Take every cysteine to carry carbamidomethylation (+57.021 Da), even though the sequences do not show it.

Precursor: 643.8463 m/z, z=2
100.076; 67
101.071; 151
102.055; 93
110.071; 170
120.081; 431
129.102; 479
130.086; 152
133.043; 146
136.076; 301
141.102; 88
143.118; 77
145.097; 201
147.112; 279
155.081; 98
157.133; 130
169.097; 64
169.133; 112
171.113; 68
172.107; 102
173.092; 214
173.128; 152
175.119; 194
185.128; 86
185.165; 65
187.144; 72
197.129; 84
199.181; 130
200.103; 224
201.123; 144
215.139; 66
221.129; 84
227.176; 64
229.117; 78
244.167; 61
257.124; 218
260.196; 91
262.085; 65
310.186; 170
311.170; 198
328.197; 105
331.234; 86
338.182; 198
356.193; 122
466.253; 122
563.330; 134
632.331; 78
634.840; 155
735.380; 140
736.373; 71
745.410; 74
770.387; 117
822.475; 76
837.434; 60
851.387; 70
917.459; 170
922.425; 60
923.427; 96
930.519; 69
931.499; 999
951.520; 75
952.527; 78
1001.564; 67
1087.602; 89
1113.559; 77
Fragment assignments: a1 (101.07), immonium F (120.08), a2 (172.11), y1 (175.12), b2 (200.10), b3 (257.12), y3-NH3 (328.20), b4-H2O (338.18), b4 (356.19), y9^2 (466.25), y5 (563.33), prec-H2O^2 (634.84), y7 (735.38), y9 (931.50)
Peptide call: QAGVPVGDAFIGR, confident
Calculated mass: 1285.6779 Da
Matched intensity: 36%
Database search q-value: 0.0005
Observed mass: 1285.678 Da
Order not fixed by the main ion series: Q1-A2, P5-V6, G7-D8, A9-G12

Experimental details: Proteolytic enzyme: trypsin.